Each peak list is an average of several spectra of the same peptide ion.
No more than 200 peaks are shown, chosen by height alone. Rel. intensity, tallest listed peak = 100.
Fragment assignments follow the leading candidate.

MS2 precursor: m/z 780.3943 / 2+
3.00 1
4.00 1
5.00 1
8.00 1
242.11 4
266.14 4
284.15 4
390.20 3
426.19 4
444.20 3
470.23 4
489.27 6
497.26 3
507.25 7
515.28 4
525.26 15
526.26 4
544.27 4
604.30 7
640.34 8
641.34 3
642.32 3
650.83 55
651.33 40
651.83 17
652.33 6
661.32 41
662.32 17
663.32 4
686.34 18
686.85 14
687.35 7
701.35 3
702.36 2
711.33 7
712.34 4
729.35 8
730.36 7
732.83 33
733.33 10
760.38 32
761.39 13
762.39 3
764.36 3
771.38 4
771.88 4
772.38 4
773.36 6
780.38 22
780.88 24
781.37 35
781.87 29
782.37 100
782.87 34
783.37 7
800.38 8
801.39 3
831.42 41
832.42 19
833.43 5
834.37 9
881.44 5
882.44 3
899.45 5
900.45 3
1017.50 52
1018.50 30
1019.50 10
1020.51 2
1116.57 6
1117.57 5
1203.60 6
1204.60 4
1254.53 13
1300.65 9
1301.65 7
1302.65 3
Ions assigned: b3-H2O (242.11), int(PSV-H2O) (266.14), int(PSV) (284.15), y3 (390.20), b5-H2O (426.19), b5 (444.20), int(PSVW) (470.23), y4 (489.27), b6-H2O (525.26), b6-H2O iso1 (526.26), y5 (604.30), int(PSVWAV) (640.34), int(PSVWAV) iso1 (641.34), y12++ (650.83), y12++ iso1 (651.33), y12++ iso2 (651.83), y12++ iso3 (652.33), y6 (661.32), y6 iso1 (662.32), y6 iso2 (663.32), y13++ (686.34), y13++ iso1 (686.85), y13++ iso2 (687.35), a7 (701.35), a7 iso1 (702.36), b7-H2O (711.33), b7-H2O iso1 (712.34), b7 (729.35), b7 iso1 (730.36), y7 (760.38), y7 iso1 (761.39), y7 iso2 (762.39), p-H2O++ (771.38), p-NH3++ (771.88), a8 (772.38), p++ (780.38), p++ iso1 (780.88), p++ iso2 (781.37), p++ iso3 (781.87), b8-H2O (782.37), b8-H2O iso1 (783.37), b8 (800.38), b8 iso1 (801.39), y8 (831.42), y8 iso1 (832.42), y8 iso2 (833.43), b9-H2O (881.44), b9-H2O iso1 (882.44), b9 (899.45), b9 iso1 (900.45), y9 (1017.50), y9 iso1 (1018.50), y9 iso2 (1019.50), y9 iso3 (1020.51), y10 (1116.57), y10 iso1 (1117.57), y11 (1203.60), y11 iso1 (1204.60), y12 (1300.65), y12 iso1 (1301.65), y12 iso2 (1302.65)
Peptide matches:
  TSAPSVWAVGDVTNR (0.99)
Modified residues: none; Formula: C67H106N20O23; Monoisotopic mass: 1558.7740 Da; Share of listed intensity explained: 86%; Bonds covered: 11 of 14

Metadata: Sample source (organism): Zea mays. Ion dissociation was performed by CID.